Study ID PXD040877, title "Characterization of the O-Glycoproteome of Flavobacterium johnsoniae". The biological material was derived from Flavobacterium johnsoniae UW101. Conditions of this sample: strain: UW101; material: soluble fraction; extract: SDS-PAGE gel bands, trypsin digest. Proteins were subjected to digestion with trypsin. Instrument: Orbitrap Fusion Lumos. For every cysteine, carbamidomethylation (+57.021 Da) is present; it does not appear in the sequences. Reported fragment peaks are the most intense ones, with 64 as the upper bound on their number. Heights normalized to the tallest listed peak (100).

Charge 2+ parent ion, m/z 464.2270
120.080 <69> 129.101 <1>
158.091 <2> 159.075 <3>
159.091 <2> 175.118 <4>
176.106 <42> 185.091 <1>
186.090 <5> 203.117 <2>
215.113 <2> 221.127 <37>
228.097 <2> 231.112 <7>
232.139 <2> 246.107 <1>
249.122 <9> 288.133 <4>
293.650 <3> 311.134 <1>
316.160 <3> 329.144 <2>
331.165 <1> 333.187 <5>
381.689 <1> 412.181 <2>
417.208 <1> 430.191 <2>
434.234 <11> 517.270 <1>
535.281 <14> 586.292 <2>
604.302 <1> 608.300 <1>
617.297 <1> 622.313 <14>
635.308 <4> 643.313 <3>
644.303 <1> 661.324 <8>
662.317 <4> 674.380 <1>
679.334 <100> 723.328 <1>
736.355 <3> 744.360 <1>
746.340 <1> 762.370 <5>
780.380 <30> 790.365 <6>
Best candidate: FTGSTTTGR - near certain, 99%
PTMs: none
Elemental formula: C38H62N12O15
Calculated monoisotopic mass: 926.4458 Da
Precursor error: -6.8 ppm
Intensity explained: 78%
Bond coverage: 8 of 8
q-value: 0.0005
Source protein: Aldehyde dehydrogenase (Fjoh_2967, A5FFM7)
Observed mass: 926.439 Da
Termini: one end was not made by the enzyme
Order not fixed by the main ion series: none
Annotated peaks:
- imm(F), 120.080
- y1-NH3, 158.091
- TG internal, 159.075
- y1, 175.118
- y2-NH3, 215.113
- a2, 221.127
- TGS-H2O internal, 228.097
- b2-H2O, 231.112
- y2, 232.139
- TGS internal, 246.107
- b2, 249.122
- b3-H2O, 288.133
- y3-NH3, 316.160
- y7-H2O^2, 331.165
- y3, 333.187
- y8-H2O^2, 381.689
- y4-NH3, 417.208
- y4, 434.234
- y5-H2O, 517.270
- y5, 535.281
- y6-H2O, 604.302
- y6, 622.313
- y7-H2O, 661.324
- y7, 679.334
- y8-H2O, 762.370
- y8, 780.380